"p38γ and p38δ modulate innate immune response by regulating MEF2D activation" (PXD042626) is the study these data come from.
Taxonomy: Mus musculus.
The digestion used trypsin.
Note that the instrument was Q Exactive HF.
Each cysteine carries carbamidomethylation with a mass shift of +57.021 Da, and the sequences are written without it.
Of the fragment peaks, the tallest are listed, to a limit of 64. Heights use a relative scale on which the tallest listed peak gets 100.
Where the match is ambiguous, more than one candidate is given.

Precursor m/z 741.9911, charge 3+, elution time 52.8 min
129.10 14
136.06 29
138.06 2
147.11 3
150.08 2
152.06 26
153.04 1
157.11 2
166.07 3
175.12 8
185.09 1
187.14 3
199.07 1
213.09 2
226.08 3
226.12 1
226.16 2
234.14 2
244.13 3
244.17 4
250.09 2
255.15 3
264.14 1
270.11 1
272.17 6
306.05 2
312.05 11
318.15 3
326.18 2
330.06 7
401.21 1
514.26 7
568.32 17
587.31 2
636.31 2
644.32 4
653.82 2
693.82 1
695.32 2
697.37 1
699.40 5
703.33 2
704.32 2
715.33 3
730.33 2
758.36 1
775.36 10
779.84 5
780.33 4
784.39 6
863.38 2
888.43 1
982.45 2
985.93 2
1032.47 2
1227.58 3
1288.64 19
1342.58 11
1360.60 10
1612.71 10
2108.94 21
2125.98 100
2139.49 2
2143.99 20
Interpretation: RLEDSEREET(ph)DSEPQAPR
Estimated confidence: 85%
Also possible: RLEDSEREETDS(ph)EPQAPR - 10%; RLEDS(ph)EREETDSEPQAPR - 5%
The site of the modification is ambiguous.
Modifications: phosphorylation on T10 | Elemental formula: C85H139N28O40P | Precursor error: +3.3 ppm | Cleavages seen: 7 of 17 | Source protein: Battenin (Cln3, Q61124) | Precursor neutral mass: 2222.951 Da | Stretches of unproven order: R1-D4, S5-E6, R7-D11, P14-A16
Fragment matches (best match):
* 157.11 = y1-H2O
* 175.12 = y1
* 255.15 = y2-NH3
* 272.17 = y2
* 326.18 = y3-NH3
* 514.26 = b4
* 568.32 = y5
* 697.37 = y6
* 730.33 = b6
* 779.84 = b13-H3PO4(2+)
* 784.39 = y7
* 982.45 = y9-H3PO4
* 1227.58 = b10-H3PO4
* 1342.58 = b11-H3PO4
* 1612.71 = y14-H3PO4